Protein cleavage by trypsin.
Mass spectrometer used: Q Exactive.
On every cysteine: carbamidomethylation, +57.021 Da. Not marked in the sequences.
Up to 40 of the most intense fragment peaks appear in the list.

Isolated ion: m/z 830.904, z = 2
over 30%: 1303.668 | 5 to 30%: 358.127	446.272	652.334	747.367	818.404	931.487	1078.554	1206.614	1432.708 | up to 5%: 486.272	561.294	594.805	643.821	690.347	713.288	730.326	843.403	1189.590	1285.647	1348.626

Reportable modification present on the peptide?
Negative.

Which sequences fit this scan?
NNEPQFLAGEDSALR [very strong, 99%]

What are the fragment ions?
mz,ion
1303.668,y12
818.404,y8
1078.554,y10
931.487,y9
747.367,y7
652.334,y12(2+)
1206.614,y11
1432.708,y13
446.272,y4
1285.647,y12-H2O
1189.590,y11-NH3
561.294,y5
643.821,y12-NH3(2+)
486.272,int PQFL
690.347,y6
730.326,b6
843.403,b7
594.805,y11-H2O(2+)
713.288,b6-NH3

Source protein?
Vicilin-like seed storage protein At4g36700 (At4g36700, F4JQG6), residues 388 to 402 (not unique: other genes encoding it, 2).

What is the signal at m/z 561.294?
What appears at m/z 561.294 is y5, namely the last 5 residues (DSALR), charge 1+.